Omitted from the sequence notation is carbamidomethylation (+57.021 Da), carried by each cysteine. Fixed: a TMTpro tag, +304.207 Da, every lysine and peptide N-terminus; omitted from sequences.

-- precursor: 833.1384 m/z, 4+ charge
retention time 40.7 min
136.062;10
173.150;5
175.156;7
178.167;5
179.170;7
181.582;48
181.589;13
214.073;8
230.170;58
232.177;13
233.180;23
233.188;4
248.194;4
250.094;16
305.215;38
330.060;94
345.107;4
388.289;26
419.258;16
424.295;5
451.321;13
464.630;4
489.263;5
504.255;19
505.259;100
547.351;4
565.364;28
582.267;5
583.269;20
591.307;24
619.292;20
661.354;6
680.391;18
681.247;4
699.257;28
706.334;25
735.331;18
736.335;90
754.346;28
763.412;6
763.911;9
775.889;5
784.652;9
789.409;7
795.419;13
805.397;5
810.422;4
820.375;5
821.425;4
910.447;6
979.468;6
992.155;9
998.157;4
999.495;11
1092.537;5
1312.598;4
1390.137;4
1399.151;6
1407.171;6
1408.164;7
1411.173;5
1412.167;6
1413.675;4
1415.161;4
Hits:
- NGDDNKS[Phospho]GDDNKS[Phospho]DDDNK (prob. 99%)
Bonds covered: 9 of 17; Protein: Uncharacterized protein (PF3D7_0507800, Q8I425); Location: 1046-1063; Organism: Plasmodium falciparum; Measured neutral mass: 3328.524 Da; Residues the ladder does not order: G2-D3, K6-S13
Assignments:
305.215: intact tag
419.258: b(1)
451.321: y(1)
547.351: y(2)-H2O
565.364: y(2)
591.307: b(3)
661.354: b(7)-H3PO4^2
680.391: y(3)
706.334: b(4)
763.412: y(8)-H3PO4^2
763.911: y(8)-H3PO4^2 isotope
795.419: y(4)
820.375: b(5)
910.447: y(5)
979.468: y(6)-H3PO4
1312.598: y(14)^2
1407.171: y(17)-H3PO4^2

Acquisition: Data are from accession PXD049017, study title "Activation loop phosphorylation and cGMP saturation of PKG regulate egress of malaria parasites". The origin of the sample is Plasmodium falciparum 3D7. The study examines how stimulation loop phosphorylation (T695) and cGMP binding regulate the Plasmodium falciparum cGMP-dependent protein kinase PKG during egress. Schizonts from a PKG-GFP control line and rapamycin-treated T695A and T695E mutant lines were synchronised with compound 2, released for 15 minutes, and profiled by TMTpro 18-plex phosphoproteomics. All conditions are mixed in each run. Experimental condition: strain: 3D7; material: schizonts; treatment: compound 2 for 2 h then washout for 15 min; extract: phosphopeptides (SMOAC TiO2 and Fe-NTA), high pH reversed-phase fraction; tmt mix: PKG-GFP control, pkg T695A and pkg T695E lines (rapamycin treated), 3 biological x 2 technical replicates; fraction: 4. Protease: trypsin. Data were collected with HCD fragmentation on Orbitrap Eclipse.